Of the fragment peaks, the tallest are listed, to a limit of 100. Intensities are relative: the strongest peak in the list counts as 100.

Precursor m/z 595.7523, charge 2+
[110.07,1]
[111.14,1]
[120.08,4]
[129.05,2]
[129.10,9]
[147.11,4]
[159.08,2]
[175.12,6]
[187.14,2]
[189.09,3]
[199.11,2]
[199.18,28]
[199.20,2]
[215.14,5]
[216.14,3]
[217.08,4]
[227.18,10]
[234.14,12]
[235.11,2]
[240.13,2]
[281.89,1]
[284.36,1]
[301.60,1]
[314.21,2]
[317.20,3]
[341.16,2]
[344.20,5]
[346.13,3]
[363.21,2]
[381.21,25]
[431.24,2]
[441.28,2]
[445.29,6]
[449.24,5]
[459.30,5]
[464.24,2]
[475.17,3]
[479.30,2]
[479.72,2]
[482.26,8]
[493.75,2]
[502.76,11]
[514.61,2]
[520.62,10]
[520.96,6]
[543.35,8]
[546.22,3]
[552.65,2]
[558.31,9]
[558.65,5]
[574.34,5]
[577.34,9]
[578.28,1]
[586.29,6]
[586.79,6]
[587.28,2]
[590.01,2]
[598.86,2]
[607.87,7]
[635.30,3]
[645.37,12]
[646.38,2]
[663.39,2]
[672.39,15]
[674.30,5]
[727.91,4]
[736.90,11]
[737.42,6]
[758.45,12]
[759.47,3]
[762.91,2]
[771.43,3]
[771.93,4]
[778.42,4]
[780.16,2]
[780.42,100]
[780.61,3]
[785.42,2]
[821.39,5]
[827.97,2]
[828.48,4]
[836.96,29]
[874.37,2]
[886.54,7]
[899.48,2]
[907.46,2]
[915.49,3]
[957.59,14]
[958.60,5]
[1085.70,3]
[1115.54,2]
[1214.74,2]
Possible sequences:
1) STQDYEYER 80%
2) another sequence or form 20%
Matched peaks: 175.12: y1, 874.37: y6, 189.09: b2
Probable second peptide in the scan: ILSEEEKAKLAEKAAR (3+), giving 227.18: b2, 317.20: y3, 645.37: y6, 758.45: y7, 886.54: y8, 957.59: y9

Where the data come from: Sample: Akkermansia muciniphila ATCC BAA-835. Sample details: strain: MucT (ATCC BAA-835); material: cells; medium: basal medium; treatment: vehicle control; time: 21 h. The peptides result from digestion with trypsin. The measurements used Orbitrap Exploris 480 as the mass spectrometer and HCD for fragmentation.